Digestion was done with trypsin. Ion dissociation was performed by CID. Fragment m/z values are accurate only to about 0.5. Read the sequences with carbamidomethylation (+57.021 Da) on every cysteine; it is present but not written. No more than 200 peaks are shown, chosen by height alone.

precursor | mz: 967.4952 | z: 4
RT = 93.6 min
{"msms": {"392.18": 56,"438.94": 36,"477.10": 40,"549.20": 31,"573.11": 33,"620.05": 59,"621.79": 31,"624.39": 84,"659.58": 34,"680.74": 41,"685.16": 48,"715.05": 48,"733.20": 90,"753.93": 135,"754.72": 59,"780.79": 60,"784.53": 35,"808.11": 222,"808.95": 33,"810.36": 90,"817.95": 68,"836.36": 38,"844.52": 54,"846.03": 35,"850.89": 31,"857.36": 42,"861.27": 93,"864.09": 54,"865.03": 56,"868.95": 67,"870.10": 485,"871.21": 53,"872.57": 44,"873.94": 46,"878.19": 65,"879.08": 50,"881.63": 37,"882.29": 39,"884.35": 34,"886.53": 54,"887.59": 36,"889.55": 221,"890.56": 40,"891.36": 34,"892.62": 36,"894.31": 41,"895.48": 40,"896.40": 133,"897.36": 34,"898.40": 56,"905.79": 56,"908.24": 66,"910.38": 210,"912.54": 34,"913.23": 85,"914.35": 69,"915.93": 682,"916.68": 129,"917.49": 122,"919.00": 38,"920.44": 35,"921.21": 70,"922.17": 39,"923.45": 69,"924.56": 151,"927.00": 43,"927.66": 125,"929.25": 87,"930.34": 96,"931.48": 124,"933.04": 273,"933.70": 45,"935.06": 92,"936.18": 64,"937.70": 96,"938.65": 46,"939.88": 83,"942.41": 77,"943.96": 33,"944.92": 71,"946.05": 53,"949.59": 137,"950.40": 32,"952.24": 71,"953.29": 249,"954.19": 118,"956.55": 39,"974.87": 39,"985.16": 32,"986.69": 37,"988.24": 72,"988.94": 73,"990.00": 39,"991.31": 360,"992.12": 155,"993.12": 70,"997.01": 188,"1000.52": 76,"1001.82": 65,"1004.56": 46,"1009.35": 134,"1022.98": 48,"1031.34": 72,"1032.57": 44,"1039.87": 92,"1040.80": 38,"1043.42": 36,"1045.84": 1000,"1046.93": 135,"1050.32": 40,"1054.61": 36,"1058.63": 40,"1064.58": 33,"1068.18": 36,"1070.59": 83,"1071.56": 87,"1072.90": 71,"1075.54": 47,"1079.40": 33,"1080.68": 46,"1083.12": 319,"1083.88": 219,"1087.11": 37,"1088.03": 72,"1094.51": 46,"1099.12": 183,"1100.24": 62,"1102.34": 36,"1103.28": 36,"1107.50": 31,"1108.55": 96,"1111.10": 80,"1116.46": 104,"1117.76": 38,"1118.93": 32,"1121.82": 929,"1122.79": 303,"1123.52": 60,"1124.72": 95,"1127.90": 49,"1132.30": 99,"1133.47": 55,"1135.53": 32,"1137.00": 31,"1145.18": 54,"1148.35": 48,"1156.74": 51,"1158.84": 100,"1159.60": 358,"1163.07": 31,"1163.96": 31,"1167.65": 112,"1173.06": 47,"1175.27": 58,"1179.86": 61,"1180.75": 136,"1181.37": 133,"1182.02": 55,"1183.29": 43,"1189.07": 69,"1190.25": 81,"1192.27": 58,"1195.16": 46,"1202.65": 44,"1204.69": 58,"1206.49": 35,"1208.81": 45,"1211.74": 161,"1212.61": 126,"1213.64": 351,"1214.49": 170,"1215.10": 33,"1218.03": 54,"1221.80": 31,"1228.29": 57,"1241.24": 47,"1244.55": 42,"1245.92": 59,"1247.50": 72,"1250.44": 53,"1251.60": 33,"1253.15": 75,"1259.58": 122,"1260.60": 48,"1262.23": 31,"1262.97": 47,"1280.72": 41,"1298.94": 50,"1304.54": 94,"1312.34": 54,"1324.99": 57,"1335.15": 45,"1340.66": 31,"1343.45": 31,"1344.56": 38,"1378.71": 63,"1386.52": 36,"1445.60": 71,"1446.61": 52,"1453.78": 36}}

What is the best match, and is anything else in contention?
LDYLDLYLIHWPQGFQSGNVFLPTDDKGSILSSK, 99%

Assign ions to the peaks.
y12(2+) 624.39
y17(2+) 889.55
y18(2+) +S 933.04
y19(2+) +Q 997.01
y20(2+) +F 1070.59
y21(2+) +G 1099.12
y23(2+) +PQ 1211.74
y24(2+) +W 1304.54
y24(3+) 870.10
y25(3+) +H 915.93
y27(3+) +LI 991.31
y30(3+) +DLY 1121.82
y31(3+) +L 1159.60
y32(3+) +Y 1213.64
b3 +LDY 392.18
b7 896.40
b8 +L 1009.35
b10 +IH 1259.58
b20(2+) 1180.75
b6 or y21(3+) 733.20
b17(2+) or y28(3+) 1045.84
b7 13C 897.36
b10 13C 1260.60

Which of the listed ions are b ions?
b3, b7, b8, b10 and b20.

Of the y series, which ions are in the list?
y12, y17, y18, y19, y20, y21, y23, y24, y25, y27, y30, y31 and y32.